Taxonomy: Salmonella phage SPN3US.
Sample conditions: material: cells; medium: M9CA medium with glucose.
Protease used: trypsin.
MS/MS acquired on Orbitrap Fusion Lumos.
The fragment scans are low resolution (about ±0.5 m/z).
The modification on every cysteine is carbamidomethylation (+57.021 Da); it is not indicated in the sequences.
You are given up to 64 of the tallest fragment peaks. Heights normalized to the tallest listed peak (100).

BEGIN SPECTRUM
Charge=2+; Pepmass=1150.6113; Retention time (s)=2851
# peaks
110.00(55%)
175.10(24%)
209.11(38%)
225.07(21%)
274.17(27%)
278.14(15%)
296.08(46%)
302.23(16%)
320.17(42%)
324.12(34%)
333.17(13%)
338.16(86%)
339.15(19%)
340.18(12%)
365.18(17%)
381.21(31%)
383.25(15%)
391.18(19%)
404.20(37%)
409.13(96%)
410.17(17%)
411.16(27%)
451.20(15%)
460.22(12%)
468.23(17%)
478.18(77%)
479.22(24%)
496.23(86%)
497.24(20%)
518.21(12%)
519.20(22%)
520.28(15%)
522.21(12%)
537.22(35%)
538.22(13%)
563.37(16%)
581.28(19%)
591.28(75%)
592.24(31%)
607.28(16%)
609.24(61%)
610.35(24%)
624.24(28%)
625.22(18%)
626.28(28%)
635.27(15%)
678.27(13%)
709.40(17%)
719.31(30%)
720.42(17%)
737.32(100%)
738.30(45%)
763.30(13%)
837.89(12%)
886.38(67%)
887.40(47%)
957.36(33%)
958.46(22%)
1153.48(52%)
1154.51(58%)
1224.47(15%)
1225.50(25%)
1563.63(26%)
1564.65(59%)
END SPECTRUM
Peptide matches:
  ISHASLQPGGQAPVAPSAINAGTR: 99%
Precursor mass error: +2.1 ppm; Cleavages seen: 13 of 23; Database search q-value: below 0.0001; Order taken from the database: I1-H3, P8-Q11, P13-V14, P16-I19, G22-T23
Peak identities: 175.10 y1, 333.17 y3, 404.20 y4, 518.21 y5, 886.38 y9, 957.36 y10, 1153.48 y12, 1224.47 y13, 1563.63 y17, 338.16 b3, 409.13 b4, 496.23 b5, 609.24 b6, 737.32 b7, 320.17 b3-H2O, 391.18 b4-H2O, 478.18 b5-H2O, 591.28 b6-H2O, 719.31 b7-H2O, 381.21 a4, 468.23 a5, 581.28 a6, 709.40 a7, 110.00 Imm-H, 410.17 b4 13C, 479.22 b5-H2O 13C, 497.24 b5 13C, 592.24 b6-H2O 13C, 610.35 b6 13C, 738.30 b7 13C, 887.40 y9 13C, 958.46 y10 13C